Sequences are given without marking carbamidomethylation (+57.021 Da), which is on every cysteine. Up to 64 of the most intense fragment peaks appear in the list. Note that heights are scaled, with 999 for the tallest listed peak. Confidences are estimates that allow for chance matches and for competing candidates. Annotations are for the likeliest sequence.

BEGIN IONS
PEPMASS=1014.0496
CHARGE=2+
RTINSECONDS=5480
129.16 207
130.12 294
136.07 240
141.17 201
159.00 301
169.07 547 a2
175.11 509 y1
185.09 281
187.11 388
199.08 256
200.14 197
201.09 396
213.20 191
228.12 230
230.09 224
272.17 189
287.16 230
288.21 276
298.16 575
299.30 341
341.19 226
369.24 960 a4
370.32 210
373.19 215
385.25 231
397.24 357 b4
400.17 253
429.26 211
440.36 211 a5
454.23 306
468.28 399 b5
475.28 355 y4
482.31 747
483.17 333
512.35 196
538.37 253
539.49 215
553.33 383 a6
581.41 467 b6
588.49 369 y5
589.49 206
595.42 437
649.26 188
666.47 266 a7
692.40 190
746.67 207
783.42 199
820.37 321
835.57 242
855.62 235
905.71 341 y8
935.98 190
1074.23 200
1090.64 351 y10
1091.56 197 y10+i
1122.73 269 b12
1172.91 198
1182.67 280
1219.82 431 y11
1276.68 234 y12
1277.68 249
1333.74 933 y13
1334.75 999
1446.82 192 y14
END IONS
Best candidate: VPAEALLGGEGQAFVIAQTR
Confidence: high, 99%
Next best: none
Elemental formula: C90H147N25O28 | Calculated mass: 2026.0847 Da | Mass error: -0.0 ppm | Organism: Mycolicibacterium smegmatis | Observed mass: 2026.085 Da

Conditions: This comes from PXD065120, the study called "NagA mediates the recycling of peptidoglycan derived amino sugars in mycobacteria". The origin of the sample is Mycolicibacterium smegmatis. Sample conditions: material: whole cells; medium: Middlebrook 7H9; time: mid-exponential phase (OD600 0.8); genotype: wild type. The peptides result from digestion with trypsin. Note that the instrument was Orbitrap Fusion. Fragments were measured at unit resolution, so match them within 0.5 m/z.